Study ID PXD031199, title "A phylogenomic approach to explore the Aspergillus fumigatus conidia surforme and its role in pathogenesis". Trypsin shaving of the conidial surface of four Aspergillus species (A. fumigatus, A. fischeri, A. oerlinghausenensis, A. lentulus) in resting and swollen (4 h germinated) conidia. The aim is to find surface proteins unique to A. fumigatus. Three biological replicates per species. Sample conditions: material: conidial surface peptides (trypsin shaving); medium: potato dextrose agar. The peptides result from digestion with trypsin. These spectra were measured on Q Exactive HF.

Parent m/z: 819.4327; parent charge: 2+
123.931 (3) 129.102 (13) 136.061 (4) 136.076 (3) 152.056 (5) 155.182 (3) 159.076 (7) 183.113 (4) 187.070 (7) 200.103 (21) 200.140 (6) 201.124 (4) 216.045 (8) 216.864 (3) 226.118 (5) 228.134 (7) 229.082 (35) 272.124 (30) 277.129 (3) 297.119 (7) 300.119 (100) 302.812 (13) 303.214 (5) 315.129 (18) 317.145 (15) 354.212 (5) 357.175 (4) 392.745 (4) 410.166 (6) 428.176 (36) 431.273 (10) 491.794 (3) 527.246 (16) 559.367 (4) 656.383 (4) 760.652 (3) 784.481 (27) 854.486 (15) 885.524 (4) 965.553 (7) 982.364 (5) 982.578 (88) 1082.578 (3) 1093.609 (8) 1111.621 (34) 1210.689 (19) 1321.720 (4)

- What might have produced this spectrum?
  1. [Acetyl]-ADAQVEPTPQKQRK (firm, 99%)

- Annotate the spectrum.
  y2 +RK: 303.21
y3 +Q: 431.27
y4 +K: 559.37
y6 +PQ: 784.48
y7 +T: 885.52
y8 +P: 982.58
y8++: 491.79
y9 +E: 1111.62
y10 +V: 1210.69
b2 +[Acetyl]-AD: 229.08
b3 +A: 300.12
b4 +Q: 428.18
b5 +V: 527.25
y1-H2O: 129.10
y8-NH3: 965.55
y9-H2O: 1093.61
y11-NH3: 1321.72
b4-H2O: 410.17
a3: 272.12
internal-DA-CO: 159.08
internal-DA: 187.07
internal-AQ: 200.10
internal-QV-CO: 200.14
internal-PQ: 226.12
internal-QV: 228.13
internal-DAQ: 315.13
internal-PQK: 354.21
internal-QVE: 357.18